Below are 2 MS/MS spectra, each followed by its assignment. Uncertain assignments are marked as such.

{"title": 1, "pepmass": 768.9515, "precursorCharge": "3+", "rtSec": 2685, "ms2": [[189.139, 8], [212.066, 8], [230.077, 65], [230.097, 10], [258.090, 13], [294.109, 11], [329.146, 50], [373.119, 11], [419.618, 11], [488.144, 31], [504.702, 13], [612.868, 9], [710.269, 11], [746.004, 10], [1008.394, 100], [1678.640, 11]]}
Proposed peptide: NDVPC(cam)DDFSSC(cam)PSNNTC(cam)C(cam)R - possible, 60%
Identified fragments:
* 212.066 = b2-H2O
* 230.077 = b2
* 230.097 = int PC(cam)-CO
* 258.090 = int PC(cam)
* 329.146 = b3
* 373.119 = int PC(cam)D
* 488.144 = int PC(cam)DD
* 504.702 = y8 2+
* 710.269 = y5
* 1008.394 = y8

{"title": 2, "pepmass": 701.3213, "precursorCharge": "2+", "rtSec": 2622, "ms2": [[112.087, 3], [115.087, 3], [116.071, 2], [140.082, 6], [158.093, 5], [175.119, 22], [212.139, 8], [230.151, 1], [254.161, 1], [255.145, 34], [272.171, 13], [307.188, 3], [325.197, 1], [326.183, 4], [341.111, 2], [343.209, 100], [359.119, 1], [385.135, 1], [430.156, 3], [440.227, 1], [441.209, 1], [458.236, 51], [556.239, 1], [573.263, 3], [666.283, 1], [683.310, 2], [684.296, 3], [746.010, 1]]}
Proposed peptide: no confident match

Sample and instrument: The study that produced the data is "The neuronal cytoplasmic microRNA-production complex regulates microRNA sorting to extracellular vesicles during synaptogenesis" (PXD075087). The sample was obtained from Rattus norvegicus. Rat primary neurons lysed at 7DIV, immunoprecipitated with anti-TRBP antibody on protein G beads, on-bead trypsin digestion, C18 cleanup, nanoLC on Q Exactive Plus (140 min gradient, top10 DDA). Recorded for this sample: material: primary embryonic neurons; time: 7 days in vitro; treatment: TRBP antibody immunoprecipitation. Digestion protease: trypsin. The mass spectrometer used for acquisition was Q Exactive Plus.